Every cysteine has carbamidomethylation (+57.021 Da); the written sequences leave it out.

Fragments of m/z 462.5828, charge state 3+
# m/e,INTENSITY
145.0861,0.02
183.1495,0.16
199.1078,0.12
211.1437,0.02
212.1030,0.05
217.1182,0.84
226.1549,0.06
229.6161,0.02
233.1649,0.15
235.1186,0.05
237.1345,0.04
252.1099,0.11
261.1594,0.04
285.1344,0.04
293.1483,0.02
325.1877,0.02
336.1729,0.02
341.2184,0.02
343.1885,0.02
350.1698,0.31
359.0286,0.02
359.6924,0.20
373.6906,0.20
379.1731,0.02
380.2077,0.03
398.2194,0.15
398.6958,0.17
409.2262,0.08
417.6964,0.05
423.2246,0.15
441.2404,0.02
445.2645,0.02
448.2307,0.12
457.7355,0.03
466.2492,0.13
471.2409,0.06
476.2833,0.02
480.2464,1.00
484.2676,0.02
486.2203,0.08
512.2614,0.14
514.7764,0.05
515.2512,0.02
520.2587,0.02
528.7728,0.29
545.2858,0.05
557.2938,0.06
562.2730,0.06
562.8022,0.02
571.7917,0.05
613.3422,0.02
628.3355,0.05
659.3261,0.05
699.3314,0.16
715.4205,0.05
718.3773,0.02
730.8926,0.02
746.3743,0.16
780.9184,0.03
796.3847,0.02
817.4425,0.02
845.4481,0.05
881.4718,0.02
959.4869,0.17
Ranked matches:
  LFHNPHVNPLPT (confidence 99%)
Mods: none; Theoretical neutral mass: 1384.7252 Da; Mass error: +1.0 ppm; Explained intensity: 70%; Backbone bonds with an ion: 8 of 11; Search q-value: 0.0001; Observed mass: 1384.727 Da
Fragment annotation:
217.12	y2
261.16	b2
398.22	b3
512.26	b4
746.37	b6
373.69	b6^2
845.45	b7
423.22	b7^2
959.49	b8
480.25	b8^2
528.77	b9^2
199.11	y2-H2O
380.21	b3-H2O
471.24	b8-H2O^2
520.26	b9-NH3^2
233.16	a2
484.27	a4
718.38	a6
817.44	a7
183.15	int PL-CO
211.14	int PL
212.10	int NP
235.12	int PH
237.13	int HV
252.11	int HN
285.13	int FH
325.19	int NPL
448.23	int NPHV
486.22	int HNPH
545.29	int PHVNP

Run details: MHC-II (I-Ab) complexes were immunoprecipitated with Y-3P antibody, acid-eluted and cleaned by SCX and C18 solid-phase extraction. Bacterial pellets were lysed in SDC and digested with Lys-C/trypsin. Nano-LC C18 reversed phase with positive-mode HCD DDA on a Q Exactive. These peptides were analyzed without prior protease digestion. Recorded on Q Exactive.